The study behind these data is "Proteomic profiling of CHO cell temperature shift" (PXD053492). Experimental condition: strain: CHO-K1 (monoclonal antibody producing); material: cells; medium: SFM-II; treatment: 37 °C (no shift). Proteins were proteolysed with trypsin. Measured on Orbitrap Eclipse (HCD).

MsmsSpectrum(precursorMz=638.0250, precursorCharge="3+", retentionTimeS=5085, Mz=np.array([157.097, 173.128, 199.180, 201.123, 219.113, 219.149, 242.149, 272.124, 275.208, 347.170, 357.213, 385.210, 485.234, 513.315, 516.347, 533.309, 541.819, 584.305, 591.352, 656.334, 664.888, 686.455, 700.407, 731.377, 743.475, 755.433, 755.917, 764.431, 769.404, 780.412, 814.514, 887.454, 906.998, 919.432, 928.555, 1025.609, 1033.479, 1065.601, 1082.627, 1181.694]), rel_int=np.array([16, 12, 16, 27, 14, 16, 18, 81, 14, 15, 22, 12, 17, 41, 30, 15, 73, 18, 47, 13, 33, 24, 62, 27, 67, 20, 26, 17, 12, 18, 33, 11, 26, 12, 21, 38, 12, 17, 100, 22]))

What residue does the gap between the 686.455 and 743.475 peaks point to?
The two peaks differ by 57.020; this matches glycine (G), residue mass 57.021.

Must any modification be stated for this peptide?
No modification to report.

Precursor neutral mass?
With 1.00728 as the proton mass, (m/z − 1.00728) × 3 = 1911.053 Da.

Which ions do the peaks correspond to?
275.208 y2 +KK; 516.347 y5 +AGL; 686.455 y7 +GI; 743.475 y8 +G; 814.514 y9 +A; 928.555 y10 +N; 1025.609 y11 +P; 513.315 y11^2+; 1082.627 y12 +G; 541.819 y12^2+; 1181.694 y13 +V; 591.352 y13^2+; 664.888 y14^2+ +F; 700.407 y15^2+ +A; 764.431 y16^2+ +Q; 906.998 y19^2+ +GDL; 157.097 b2 +VG; 272.124 b3 +D; 385.210 b4 +L; 584.305 b6 +QA; 731.377 b7 +F; 887.454 b9 +VG; 1065.601 y12-17; 533.309 y12-17^2+; 755.917 y16-17^2+; 357.213 a4; 219.113 internal-AF; 242.149 internal-LQ; 347.170 internal-QAF

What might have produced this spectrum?
VGDLQAFVGPNAGGIAGLKK (confidence 99%)

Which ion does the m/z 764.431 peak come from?
Assignment for m/z 764.431: y16^2+, i.e. the last 16 residues (QAFVGPNAGGIAGLKK), charge 2+.

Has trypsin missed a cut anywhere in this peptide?
Uncut after K19; total 1.

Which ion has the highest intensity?
The peak at m/z 1082.627 is y12: the last 12 residues (GPNAGGIAGLKK), charge 1+.

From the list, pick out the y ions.
y2, y5, y7, y8, y9, y10, y11, y12, y13, y14, y15, y16 and y19.